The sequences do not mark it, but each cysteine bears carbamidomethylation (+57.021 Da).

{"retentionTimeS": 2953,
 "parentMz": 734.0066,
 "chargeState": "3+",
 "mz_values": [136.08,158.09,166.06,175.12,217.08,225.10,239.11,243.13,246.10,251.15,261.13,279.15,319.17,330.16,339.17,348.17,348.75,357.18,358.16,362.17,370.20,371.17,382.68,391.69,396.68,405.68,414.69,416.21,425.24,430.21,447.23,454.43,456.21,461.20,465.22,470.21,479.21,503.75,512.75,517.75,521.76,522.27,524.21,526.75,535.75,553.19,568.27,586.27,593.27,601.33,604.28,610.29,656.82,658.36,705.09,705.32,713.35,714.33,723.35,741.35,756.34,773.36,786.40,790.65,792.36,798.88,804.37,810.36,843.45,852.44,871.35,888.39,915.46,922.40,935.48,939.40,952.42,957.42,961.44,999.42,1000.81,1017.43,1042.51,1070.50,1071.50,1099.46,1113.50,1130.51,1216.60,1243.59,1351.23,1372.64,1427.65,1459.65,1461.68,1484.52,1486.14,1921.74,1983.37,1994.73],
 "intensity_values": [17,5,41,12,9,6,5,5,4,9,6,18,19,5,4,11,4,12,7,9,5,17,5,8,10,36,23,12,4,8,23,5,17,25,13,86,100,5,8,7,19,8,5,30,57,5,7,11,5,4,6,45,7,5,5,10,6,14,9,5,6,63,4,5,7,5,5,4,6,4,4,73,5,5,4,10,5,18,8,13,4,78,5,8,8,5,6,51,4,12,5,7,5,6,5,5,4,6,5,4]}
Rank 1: (fo)-HLHSTHSELLEDYYQSGR
Confidence: very likely, 85%
Modifications: formylation on the N-terminus
Monoisotopic mass: 2198.9981 Da
Bonds covered: 15 of 17
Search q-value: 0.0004
Residues the ladder does not order: S4-T5, S16-G17
Fragment ions: 479.21: b8^2; 470.21: b8-H2O^2; 1017.43: y8; 888.39: y7; 773.36: y6; 535.75: b9^2; 1130.51: y9; 610.29: y5; 166.06: b1; 405.68: b7-H2O^2; 526.75: b9-H2O^2; 447.23: y4; 414.69: b7^2; 319.17: y3; 279.15: b2; 957.42: b8; 136.08: imm. Y; 371.17: b6^2; 714.33: b12^2; 999.42: y8-H2O; 1243.59: y10; 416.21: b3; 175.12: y1; 586.27: b5-H2O; 705.32: b12-H2O^2; 939.40: b8-H2O; 251.15: a2; 362.17: b6-H2O^2; 217.08: SE internal; 723.35: b6-H2O; 961.44: y16^2; 430.21: y4-NH3; 1071.50: b9+i; 1070.50: b9; 358.16: LED internal; 656.82: b11^2; 1372.64: y11; 225.10: HS internal; 756.34: y6-NH3; 1459.65: y12; 261.13: b2-H2O; 604.28: b5; 1113.50: y9-NH3; 713.35: a6; 243.13: EL internal; 239.11: TH internal; 798.88: y13^2; 330.16: SEL internal; 952.42: y16-H2O^2; 158.09: y1-NH3; 1427.65: b12; 593.27: y5-NH3; 741.35: b6; 1042.51: a9; 871.35: y7-NH3; 810.36: b7-H2O

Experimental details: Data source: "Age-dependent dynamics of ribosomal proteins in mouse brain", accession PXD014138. The analysed material came from Mus musculus. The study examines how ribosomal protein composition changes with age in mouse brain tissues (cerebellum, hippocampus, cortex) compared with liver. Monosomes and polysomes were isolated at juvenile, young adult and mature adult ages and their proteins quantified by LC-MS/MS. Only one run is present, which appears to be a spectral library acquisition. Sample details: strain: CD-1 IGS. Protease for the digest: trypsin. Which instrument? Orbitrap Fusion.